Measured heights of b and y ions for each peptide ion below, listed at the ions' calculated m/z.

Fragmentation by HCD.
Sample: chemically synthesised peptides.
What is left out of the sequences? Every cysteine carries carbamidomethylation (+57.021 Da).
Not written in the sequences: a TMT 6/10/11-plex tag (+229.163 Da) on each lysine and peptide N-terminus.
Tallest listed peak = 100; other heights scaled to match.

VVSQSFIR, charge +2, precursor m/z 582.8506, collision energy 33
  175.12 100 y1
  329.24 57 b1
  428.31 29 b2
  643.40 14 b4
  730.43 29 b5
  737.39 14 y6
  836.46 29 y7
  877.50 29 b6

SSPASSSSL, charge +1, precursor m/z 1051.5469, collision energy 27
  317.20 31 b1
  404.23 100 b2
  480.23 3 y5
  572.32 54 b4
  648.32 70 y7
  659.36 53 b5
  735.35 30 y8
  746.39 55 b6
  833.42 59 b7
  920.45 56 b8

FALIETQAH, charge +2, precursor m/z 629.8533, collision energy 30
  156.08 100 y1
  227.11 42 y2
  355.17 5 y3
  377.24 7 b1
  448.28 10 b2
  456.22 8 y4
  561.36 27 b3
  585.26 3 y5
  674.44 26 b4
  698.35 2 y6
  803.49 30 b5
  904.53 12 b6
  1032.59 16 b7
  1103.63 32 b8

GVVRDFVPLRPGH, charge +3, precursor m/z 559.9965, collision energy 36
  156.08 100 y1
  213.10 7 y2
  287.19 2 b1
  310.15 23 y3
  321.22 14 b4^2
  338.70 13 y6^2
  378.73 47 b5^2
  386.26 12 b2
  452.27 10 b6^2
  461.77 4 y8^2
  466.25 3 y4
  485.33 11 b3
  501.80 20 b7^2
  550.33 9 b8^2
  579.34 3 y5
  606.87 15 b9^2
  646.86 3 y11^2
  676.39 70 y6
  684.92 6 b10^2
  775.46 7 y7
  922.53 10 y8
  1002.59 4 b7
  1037.55 5 y9

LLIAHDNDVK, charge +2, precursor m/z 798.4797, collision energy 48
  343.25 100 b1
  376.28 28 y1
  456.34 72 b2
  475.34 24 y2
  569.42 27 b3
  590.37 2 y3
  640.46 12 b4
  704.41 6 y4
  819.44 4 y5
  892.55 2 b6
  956.50 1 y6
  1027.54 1 y7